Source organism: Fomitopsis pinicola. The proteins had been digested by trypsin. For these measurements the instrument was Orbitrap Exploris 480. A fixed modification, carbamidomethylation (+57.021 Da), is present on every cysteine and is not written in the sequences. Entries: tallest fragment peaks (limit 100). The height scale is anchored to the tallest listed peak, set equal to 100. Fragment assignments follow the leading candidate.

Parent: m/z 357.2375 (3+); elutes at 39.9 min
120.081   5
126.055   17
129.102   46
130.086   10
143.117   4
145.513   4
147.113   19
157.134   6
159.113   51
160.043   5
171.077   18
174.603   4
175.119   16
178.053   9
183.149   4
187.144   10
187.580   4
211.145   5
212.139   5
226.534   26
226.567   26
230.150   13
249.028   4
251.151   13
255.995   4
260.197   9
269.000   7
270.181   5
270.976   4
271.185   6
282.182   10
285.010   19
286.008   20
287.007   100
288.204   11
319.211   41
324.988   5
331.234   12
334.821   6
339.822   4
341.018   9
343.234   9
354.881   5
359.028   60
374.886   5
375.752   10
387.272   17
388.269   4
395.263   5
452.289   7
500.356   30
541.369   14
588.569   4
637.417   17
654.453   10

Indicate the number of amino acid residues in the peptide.
10 amino acid residues.

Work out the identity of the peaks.
129.102 is y1-H2O | 130.086 is y1-NH3 | 147.113 is y1 | 159.113 is a2 | 260.197 is y2 | 271.185 is y5++ | 331.234 is y3 | 541.369 is y5 | 654.453 is y6

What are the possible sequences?
SVTKLPIALK (confidence 0.99)